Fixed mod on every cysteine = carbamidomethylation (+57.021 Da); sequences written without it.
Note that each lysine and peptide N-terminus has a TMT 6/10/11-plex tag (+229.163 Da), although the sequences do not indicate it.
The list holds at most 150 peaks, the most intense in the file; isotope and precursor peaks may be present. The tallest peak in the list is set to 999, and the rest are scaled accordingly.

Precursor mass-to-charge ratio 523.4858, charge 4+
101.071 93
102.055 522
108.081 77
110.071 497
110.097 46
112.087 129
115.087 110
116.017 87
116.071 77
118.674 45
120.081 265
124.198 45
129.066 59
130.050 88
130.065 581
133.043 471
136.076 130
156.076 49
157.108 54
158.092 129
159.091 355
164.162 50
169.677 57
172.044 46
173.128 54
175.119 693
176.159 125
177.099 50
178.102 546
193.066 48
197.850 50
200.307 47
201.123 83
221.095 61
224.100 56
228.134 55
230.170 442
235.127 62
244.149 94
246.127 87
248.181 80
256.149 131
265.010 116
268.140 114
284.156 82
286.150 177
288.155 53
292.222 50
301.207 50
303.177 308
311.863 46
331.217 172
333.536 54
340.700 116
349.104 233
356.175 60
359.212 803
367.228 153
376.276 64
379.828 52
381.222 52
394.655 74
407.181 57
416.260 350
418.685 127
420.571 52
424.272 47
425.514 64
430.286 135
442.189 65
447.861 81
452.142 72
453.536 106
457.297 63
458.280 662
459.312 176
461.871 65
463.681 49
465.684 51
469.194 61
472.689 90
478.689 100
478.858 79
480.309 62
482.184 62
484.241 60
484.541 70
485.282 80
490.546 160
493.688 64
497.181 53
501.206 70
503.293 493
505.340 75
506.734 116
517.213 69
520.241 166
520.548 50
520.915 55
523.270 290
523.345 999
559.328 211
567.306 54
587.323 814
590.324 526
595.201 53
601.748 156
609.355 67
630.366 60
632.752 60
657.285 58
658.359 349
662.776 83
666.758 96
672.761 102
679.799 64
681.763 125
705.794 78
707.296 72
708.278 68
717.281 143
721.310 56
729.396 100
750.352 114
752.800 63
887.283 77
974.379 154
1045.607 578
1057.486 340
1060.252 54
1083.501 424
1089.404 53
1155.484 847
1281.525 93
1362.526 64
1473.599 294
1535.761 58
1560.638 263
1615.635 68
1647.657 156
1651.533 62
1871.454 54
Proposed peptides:
#1 EVEAACLDWCSSIQR with a calcium ion in place of two protons (+37.947 Da) (unlocalised): 90%
Labelled peaks:
ion	m/z
y1	175.119
y2	303.177
y3	416.260
y4	503.293
y5	590.324
y6	750.352
y8	1089.404
y9²⁺	601.748
y10	1362.526
y10²⁺	681.763
y11²⁺	717.281
y12²⁺	752.800
b1	359.212
b2	458.280
b3	587.323
b4	658.359
b5	729.396
b8	1155.484
y1-H2O	157.108
y1-NH3	158.092
y2-NH3	286.150
y4-H2O	485.282
y10-H2O²⁺	672.761
y11-H2O²⁺	708.278
y13-H2O	1615.635
a1	331.217
a2	430.286
a3	559.328
a4	630.366
int SI-CO	173.128
int SI	201.123
int SSI	288.155
Imm-Q	101.071
Imm-E	102.055
Imm-R-NH3	112.087
Imm-C(cam)	133.043
Imm-W	159.091
tag ion	230.170

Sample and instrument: organism=Nematostella vectensis. Sample conditions: material: decellularized mesoglea (extracellular matrix). Protease for the digest: trypsin. The data come from Q Exactive.